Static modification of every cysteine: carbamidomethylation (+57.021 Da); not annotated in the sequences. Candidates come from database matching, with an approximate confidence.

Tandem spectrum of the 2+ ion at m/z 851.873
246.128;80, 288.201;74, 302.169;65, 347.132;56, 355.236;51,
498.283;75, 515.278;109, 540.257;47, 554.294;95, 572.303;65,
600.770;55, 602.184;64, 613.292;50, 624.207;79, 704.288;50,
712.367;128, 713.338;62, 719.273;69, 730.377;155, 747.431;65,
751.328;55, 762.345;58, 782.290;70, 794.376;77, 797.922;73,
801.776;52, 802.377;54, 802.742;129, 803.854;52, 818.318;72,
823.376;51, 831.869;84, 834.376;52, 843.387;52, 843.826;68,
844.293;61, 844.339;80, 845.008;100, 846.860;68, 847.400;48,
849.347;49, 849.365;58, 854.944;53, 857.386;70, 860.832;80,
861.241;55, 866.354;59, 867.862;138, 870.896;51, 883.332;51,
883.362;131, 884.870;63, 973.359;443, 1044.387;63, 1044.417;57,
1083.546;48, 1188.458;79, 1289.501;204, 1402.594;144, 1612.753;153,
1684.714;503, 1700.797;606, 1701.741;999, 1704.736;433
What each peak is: 973.359 (y_7), 1044.417 (y_8 +A), 1188.458 (y_10 +GS), 1289.501 (y_11 +T), 1402.594 (y_12 +L), 751.328 (y_13++ +V), 515.278 (b_5), 572.303 (b_6 +G), 730.377 (b_8 +SA), 1083.546 (b_11 +PQQ), 602.184 (y_4-H2O), 554.294 (b_6-H2O), 712.367 (b_8-H2O), 713.338 (b_8-NH3)
Peptide call: SNVLTGSAPQQDY[+79.9663]DK
How sure: confident
Chemical formula: C68H108N19O30P
Calculated mass: 1701.7247 Da
From protein: Zinc finger protein 532 (ZNF532, Q9HCE3)
Position in protein: 161-175
Taxon: Homo sapiens
Neutral mass: 1701.731 Da
Order not shown by the fragments: S1-N2, P9-Q11, D12-K15

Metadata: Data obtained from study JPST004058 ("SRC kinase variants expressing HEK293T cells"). In terms of species, the sample is from Homo sapiens. Sample details: strain: HEK293T; material: cell lysate; extract: TiO2 phosphopeptide enrichment. Digestion protease: trypsin.